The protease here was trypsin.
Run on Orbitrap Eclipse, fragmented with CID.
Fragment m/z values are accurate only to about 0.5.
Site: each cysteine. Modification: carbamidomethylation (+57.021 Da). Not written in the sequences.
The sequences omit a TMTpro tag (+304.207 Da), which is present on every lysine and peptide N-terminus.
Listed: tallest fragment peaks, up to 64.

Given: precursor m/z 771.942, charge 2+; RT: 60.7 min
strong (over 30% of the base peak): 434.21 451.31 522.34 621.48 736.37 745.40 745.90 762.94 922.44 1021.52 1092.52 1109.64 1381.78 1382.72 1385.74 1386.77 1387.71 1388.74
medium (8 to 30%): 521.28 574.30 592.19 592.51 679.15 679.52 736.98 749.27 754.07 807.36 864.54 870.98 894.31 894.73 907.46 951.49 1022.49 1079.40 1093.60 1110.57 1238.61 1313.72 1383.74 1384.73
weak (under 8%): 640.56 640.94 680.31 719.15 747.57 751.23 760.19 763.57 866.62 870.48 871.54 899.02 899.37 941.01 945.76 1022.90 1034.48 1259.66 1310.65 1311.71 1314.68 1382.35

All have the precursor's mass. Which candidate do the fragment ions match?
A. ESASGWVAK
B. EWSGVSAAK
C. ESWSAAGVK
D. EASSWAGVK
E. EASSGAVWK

A, which is ESASGWVAK. Matched fragment ions of the b and y series: 15 for A, 7 for B, 7 for C, 8 for D and 10 for E.

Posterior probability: 99%
Labelled peaks:
mz,ion
451.31,y1
522.34,y2
621.48,y3
807.36,y4
864.54,y5
951.49,y6
1109.64,y8
434.21,b1
521.28,b2
592.19,b3
736.37,b5
922.44,b6
1021.52,b7
1092.52,b8
574.30,b3-H2O
762.94,precursor-H2O^2+
1093.60,b8 isotope
1110.57,y8 isotope